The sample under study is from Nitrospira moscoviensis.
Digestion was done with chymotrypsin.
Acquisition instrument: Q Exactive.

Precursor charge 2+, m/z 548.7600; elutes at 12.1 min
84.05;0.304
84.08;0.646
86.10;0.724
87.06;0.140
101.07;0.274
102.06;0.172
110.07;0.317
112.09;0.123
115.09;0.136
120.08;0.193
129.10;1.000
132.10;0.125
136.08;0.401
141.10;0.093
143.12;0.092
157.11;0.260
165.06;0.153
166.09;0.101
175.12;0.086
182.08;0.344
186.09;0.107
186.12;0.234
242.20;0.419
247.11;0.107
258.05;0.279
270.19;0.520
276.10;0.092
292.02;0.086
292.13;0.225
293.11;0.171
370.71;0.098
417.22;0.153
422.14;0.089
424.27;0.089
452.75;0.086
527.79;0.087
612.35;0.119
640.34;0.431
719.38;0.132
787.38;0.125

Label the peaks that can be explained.
y1 = 182.08 | b2 = 270.19 | b4 = 424.27 | b6 = 640.34 | b7 = 787.38 | y2-H2O = 292.13 | y2-NH3 = 293.11 | a2 = 242.20 | a6 = 612.35 | Imm-E-H2O = 84.05 | Imm-L/I = 86.10 | Imm-Q = 101.07 | Imm-E = 102.06 | Imm-R-NH3 = 112.09 | Imm-Y = 136.08

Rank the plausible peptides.
#1 RIPGSEM(+15.99)QY (prob. 99%)

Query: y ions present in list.
y1.

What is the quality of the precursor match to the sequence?
Calculated m/z: 548.7582; error: +3.2 ppm.